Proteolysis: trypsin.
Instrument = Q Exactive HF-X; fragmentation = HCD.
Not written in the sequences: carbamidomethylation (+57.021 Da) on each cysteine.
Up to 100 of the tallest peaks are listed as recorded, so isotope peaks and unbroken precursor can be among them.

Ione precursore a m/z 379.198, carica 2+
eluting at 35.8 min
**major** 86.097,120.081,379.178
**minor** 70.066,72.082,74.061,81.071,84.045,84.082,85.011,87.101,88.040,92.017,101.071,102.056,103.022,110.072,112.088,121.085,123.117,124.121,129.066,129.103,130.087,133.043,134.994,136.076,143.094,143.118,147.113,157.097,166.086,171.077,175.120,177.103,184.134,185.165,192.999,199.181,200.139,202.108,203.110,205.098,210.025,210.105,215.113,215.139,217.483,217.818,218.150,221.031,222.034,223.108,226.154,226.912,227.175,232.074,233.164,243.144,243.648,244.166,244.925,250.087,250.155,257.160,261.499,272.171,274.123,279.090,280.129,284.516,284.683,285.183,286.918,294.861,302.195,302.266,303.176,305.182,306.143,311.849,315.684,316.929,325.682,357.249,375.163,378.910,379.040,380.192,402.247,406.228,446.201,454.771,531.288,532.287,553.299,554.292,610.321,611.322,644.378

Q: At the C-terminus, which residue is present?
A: K, lysine.

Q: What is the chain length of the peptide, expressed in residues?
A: Number of residues: 7.

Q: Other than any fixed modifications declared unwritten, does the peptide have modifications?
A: No modifications to list.

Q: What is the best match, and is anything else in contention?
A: FGFTSAK
Posterior probability: 0.99

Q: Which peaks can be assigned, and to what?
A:
ion	m/z
immonium T	74.06
immonium K-NH3	84.08
immonium F	120.08
immonium F isotope	121.09
y1-H2O	129.10
y1-NH3	130.09
y1	147.11
a2	177.10
y2-H2O	200.14
b2	205.10
y2	218.15
y3	305.18
int. GFT	306.14
y4	406.23
y5	553.30
y6	610.32
y6 isotope	611.32

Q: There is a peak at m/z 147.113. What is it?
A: Peak at m/z 147.113, assigned y1: the last residue (K), charge 1+.